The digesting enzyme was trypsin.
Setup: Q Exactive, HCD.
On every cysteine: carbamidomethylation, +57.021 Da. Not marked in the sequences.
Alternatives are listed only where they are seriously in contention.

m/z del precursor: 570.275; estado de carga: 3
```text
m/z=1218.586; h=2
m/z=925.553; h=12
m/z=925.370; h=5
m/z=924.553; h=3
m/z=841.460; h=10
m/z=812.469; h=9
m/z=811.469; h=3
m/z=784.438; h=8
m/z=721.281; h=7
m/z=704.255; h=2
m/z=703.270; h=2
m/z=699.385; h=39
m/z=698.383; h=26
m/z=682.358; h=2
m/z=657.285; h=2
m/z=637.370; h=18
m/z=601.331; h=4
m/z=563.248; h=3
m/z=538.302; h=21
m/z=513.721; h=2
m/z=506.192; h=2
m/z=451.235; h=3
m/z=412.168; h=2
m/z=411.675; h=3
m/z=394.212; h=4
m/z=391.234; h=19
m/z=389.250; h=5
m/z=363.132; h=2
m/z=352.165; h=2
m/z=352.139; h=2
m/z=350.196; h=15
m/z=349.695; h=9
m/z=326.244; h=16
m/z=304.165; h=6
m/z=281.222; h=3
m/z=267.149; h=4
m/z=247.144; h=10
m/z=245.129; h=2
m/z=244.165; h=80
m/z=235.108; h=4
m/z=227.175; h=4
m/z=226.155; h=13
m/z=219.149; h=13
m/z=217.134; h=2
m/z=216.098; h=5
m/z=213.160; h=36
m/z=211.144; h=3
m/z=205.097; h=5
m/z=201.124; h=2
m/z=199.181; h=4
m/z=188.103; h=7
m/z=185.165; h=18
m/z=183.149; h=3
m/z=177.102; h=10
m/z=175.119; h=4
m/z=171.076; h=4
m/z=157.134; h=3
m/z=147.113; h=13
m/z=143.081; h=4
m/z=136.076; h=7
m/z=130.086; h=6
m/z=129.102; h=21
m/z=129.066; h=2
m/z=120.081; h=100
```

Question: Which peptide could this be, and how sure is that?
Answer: NTM(+15.99)KDDFGFVFFPK
Probability correct: 0.99

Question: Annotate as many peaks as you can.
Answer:
y1: 147.11
y2: 244.17
y3: 391.23
y4: 538.30
y5: 637.37
y6: 784.44
y7: 841.46
y10: 1218.59
b2: 216.10
b3: 363.13
b6: 721.28
b8: 925.37
y1-18: 129.10
y1-17: 130.09
y2-18: 226.16
b6-64: 657.29
b6-18: 703.27
b6-17: 704.26
b6-18^2+: 352.14
a2: 188.10
internal FG-28: 177.10
internal FG: 205.10
internal FP-28: 217.13
internal FV-28: 219.15
internal FP: 245.13
internal FV: 247.14
internal GFV: 304.17
internal FGF: 352.17
internal FVF: 394.21
internal FGFV: 451.24
internal M(+15.99)KDD: 506.19
F immonium: 120.08